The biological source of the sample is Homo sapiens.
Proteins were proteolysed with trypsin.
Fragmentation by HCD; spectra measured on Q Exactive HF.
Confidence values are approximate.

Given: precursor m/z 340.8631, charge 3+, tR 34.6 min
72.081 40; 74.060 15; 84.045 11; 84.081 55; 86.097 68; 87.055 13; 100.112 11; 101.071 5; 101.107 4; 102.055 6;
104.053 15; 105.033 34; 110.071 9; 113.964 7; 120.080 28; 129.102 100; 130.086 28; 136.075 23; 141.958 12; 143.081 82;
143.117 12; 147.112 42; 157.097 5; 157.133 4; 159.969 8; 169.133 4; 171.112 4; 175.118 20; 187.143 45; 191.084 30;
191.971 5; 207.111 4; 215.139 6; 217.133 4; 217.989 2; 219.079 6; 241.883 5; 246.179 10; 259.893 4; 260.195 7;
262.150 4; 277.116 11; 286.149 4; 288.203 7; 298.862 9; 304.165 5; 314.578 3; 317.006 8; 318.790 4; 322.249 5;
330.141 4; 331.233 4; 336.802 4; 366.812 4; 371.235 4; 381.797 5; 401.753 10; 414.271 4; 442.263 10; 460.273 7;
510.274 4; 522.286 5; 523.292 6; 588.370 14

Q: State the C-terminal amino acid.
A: Lysine (K).

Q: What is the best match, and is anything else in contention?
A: SMTLKEAIK
Assignment confidence: 99%

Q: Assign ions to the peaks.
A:
147.11,y1 +K
74.06,y1 2+
260.20,y2 +I
331.23,y3 +A
460.27,y4 +E
588.37,y5 +K
401.75,y7 2+ +TL
219.08,b2 +SM
129.10,y1-H2O
130.09,y1-NH3
442.26,y4-H2O
191.08,a2
84.05,E-H2O immonium
84.08,K-NH3 immonium
86.10,L/I immonium
101.11,K immonium
102.06,E immonium
104.05,M immonium